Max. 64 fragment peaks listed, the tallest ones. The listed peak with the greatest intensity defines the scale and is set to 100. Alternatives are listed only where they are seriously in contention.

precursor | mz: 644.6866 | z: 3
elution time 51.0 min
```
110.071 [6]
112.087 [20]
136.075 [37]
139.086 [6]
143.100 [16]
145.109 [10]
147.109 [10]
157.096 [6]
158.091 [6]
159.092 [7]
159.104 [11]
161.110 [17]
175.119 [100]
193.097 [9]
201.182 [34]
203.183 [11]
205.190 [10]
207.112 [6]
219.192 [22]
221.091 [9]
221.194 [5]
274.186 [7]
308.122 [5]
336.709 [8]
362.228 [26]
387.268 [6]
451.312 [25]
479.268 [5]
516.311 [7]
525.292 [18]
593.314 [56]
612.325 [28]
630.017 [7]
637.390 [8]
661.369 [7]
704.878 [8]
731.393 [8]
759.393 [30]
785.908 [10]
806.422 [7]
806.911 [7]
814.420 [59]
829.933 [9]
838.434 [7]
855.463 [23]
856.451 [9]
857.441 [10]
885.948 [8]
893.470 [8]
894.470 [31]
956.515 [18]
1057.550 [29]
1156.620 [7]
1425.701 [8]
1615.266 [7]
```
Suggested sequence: (+304.21)-GYSFVTTAEREIVR
Conf.: 0.99
Next best: none
PTMs: an iTRAQ 8-plex tag on the N-terminus; Chemical formula: C79[13C]7H138N23[15N]O26; Error: -2.0 ppm; Matched intensity: 44%; Backbone bonds with an ion: 9 of 13; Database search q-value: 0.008; Observed mass: 1931.038 Da
Ion assignments:
```
110.071 [6] ?
112.087 [20] immonium R-NH3
136.075 [37] immonium Y
139.086 [6] ?
143.100 [16] ?
145.109 [10] ?
147.109 [10] ?
157.096 [6] ?
158.091 [6] y1-NH3
159.092 [7] ?
159.104 [11] ?
161.110 [17] ?
175.119 [100] y1
193.097 [9] ?
201.182 [34] ?
203.183 [11] ?
205.190 [10] ?
207.112 [6] ?
219.192 [22] ?
221.091 [9] ?
221.194 [5] ?
274.186 [7] y2
308.122 [5] ?
336.709 [8] y5++
362.228 [26] b1
387.268 [6] y3
451.312 [25] ?
479.268 [5] ?
516.311 [7] y4
525.292 [18] b2
593.314 [56] ?
612.325 [28] b3
630.017 [7] ?
637.390 [8] ?
661.369 [7] ?
704.878 [8] ?
731.393 [8] ?
759.393 [30] b4
785.908 [10] y13++
806.422 [7] ?
806.911 [7] ?
814.420 [59] ?
829.933 [9] b12++
838.434 [7] ?
855.463 [23] y7-NH3
856.451 [9] ?
857.441 [10] ?
885.948 [8] ?
893.470 [8] ?
894.470 [31] ?
956.515 [18] y8-NH3
1057.550 [29] y9-NH3
1156.620 [7] y10-NH3
1425.701 [8] ?
1615.266 [7] ?
```

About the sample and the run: Proteins were proteolysed with trypsin. Spectra were acquired on Q Exactive.